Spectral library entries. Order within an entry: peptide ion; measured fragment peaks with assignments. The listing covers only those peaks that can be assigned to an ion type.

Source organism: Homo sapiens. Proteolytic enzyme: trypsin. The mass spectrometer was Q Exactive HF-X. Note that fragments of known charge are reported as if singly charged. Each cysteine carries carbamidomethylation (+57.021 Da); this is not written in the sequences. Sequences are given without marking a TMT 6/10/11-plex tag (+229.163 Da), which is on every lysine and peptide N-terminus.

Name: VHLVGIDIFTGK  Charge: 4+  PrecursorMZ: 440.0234
120.081 (100) = imm. F
466.299 (79) = b2
579.383 (66) = b3
433.298 (63) = y2
735.474 (50) = b5
534.346 (43) = y3
678.452 (25) = b4
482.296 (22) = b7++
329.240 (21) = b1
663.405 (19) = y4-H2O
650.457 (17) = a4
230.171 (17) = intact tag
376.277 (17) = y1
233.653 (12) = b2++
286.141 (12) = internal-GID
551.388 (10) = a3
820.563 (10) = a6
385.209 (9) = internal-VGID
143.118 (8) = internal-GI-CO
438.304 (8) = a2
301.245 (7) = a1
110.072 (6) = imm. H
201.124 (5) = internal-ID-CO
171.113 (5) = internal-GI
963.586 (5) = b7
516.336 (3) = y3-H2O
185.165 (3) = internal-LV-CO
229.119 (2) = internal-ID
270.182 (2) = internal-LVG
681.416 (2) = y4
776.490 (2) = y5-H2O
157.098 (2) = internal-VG
848.558 (1) = b6
213.160 (1) = internal-LV
217.153 (1) = y2++
159.077 (1) = internal-TG
ID confidence: confident

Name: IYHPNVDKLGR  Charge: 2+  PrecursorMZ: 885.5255
1127.676 (100) = y8
230.171 (84) = intact tag
343.255 (74) = b1
506.319 (69) = b2
702.484 (53) = y4
315.260 (44) = a1
643.378 (40) = b3
615.383 (31) = a3
1110.651 (19) = y8-NH3
478.324 (14) = a2
175.119 (9) = y1
685.457 (9) = y4-NH3
1427.798 (8) = y10
301.130 (8) = internal-YH
110.071 (6) = imm. H
783.459 (5) = internal-PNVDK
1013.598 (4) = y7-NH3
273.135 (4) = internal-YH-CO
1410.774 (4) = y10-NH3
1030.625 (4) = y7
345.225 (3) = y3
232.141 (3) = y2
1247.708 (3) = y9-NH3
916.580 (3) = y6
112.087 (3) = imm. R-NH3
1425.828 (2) = b8
235.119 (2) = internal-HP
ID confidence: confident

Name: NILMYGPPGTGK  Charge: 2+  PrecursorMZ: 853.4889
230.171 (100) = intact tag
344.214 (95) = b1
570.383 (93) = b3
457.298 (80) = b2
785.474 (72) = y6
701.424 (60) = b4
429.303 (44) = a2
688.421 (38) = y5
1005.559 (25) = y8
842.496 (25) = y7
433.298 (23) = y2
376.277 (18) = y1
316.219 (16) = a1
836.493 (13) = a5
534.346 (10) = y3
591.368 (10) = y4
921.509 (9) = b6
542.388 (9) = a3
136.076 (9) = imm. Y
864.487 (8) = b5
673.429 (8) = a4
155.082 (6) = internal-GP
767.464 (4) = y6-H2O
824.486 (4) = y7-H2O
353.183 (3) = internal-PPGT
252.135 (3) = internal-GPP
ID confidence: confident

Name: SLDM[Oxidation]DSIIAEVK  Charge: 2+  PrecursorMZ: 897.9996
230.171 (100) = intact tag
376.277 (36) = y1
545.315 (34) = b3
475.346 (20) = y2
743.380 (20) = b5-CH4SO
317.203 (19) = b1
675.426 (18) = y4
788.511 (12) = y5
943.498 (11) = b7-CH4SO
830.412 (11) = b6-CH4SO
517.320 (11) = a3
604.389 (10) = y3
1056.581 (10) = b8-CH4SO
430.288 (8) = b2
402.293 (7) = a2
289.208 (7) = a1
1127.619 (7) = b9-CH4SO
102.055 (6) = imm. E
657.414 (5) = y4-H2O
988.625 (4) = y7
1103.657 (4) = y8
1007.494 (3) = b7
894.410 (3) = b6
807.378 (3) = b5
ID confidence: confident

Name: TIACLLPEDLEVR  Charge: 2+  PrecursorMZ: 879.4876
230.171 (100) = intact tag
175.119 (30) = y1
274.188 (19) = y2
516.316 (17) = y4
331.219 (14) = b1
1757.973 (14) = parent
788.457 (13) = b5
675.372 (11) = b4
901.541 (11) = b6
342.130 (9) = internal-PED
444.303 (8) = b2
158.093 (7) = y1-NH3
857.438 (7) = y7
515.340 (6) = b3
102.055 (6) = imm. E
1314.678 (5) = y11
303.224 (5) = a1
112.087 (3) = imm. R-NH3
ID confidence: confident

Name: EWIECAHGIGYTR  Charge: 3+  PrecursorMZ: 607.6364
110.071 (100) = imm. H
230.171 (70) = intact tag
666.358 (54) = y6
545.293 (40) = b2
175.119 (33) = y1
787.421 (31) = b4
359.214 (30) = b1
159.092 (26) = imm. W
133.043 (19) = imm. C(cam)
803.418 (16) = y7
496.253 (15) = y4
658.377 (15) = b3
158.093 (11) = y1-NH3
136.076 (11) = imm. Y
517.298 (10) = a2
102.055 (10) = imm. E
259.141 (10) = y2-NH3
759.427 (10) = a4
1018.489 (10) = b6
609.336 (9) = y5
195.088 (8) = internal-HG
331.219 (7) = a1
947.453 (7) = b5
171.113 (7) = internal-GI
112.087 (6) = imm. R-NH3
856.442 (5) = y8-H2O
874.455 (5) = y8
1034.487 (4) = y9
630.382 (4) = a3
ID confidence: confident